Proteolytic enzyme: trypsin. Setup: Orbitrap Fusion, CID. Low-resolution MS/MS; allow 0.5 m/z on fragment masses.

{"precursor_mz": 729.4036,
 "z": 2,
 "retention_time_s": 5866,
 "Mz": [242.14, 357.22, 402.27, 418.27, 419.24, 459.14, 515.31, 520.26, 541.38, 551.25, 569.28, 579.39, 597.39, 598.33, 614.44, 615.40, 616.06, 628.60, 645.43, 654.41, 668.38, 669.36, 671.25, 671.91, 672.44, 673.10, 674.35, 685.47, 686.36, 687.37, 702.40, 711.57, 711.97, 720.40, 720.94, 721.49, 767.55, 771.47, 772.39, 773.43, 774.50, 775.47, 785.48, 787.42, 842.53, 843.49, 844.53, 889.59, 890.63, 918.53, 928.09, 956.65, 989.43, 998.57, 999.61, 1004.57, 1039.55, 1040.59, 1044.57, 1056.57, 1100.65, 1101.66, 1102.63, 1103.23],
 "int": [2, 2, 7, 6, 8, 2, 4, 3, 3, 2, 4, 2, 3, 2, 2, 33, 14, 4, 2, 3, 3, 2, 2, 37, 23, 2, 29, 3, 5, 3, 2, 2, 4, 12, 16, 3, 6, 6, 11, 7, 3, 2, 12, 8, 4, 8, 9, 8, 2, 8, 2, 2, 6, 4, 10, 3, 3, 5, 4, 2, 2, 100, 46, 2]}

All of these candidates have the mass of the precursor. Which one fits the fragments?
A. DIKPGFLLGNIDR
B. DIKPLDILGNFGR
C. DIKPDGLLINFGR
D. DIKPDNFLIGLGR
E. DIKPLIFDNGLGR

D fits best. Count the b and y ions that match: 8 for A, 6 for B, 8 for C, 13 for D and 8 for E.

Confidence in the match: secure, 99%
Assignments:
ion	m/z
b3	357.22
y4	402.27
y5	515.31
a5	541.38
b5	569.28
y11²⁺	615.40
y6	628.60
y12²⁺	671.91
precursor-H2O²⁺	720.40
y8	889.59
y8+i	890.63
y9	1004.57
b9-NH3	1039.55
b9	1056.57
y10	1101.66
y10+i	1102.63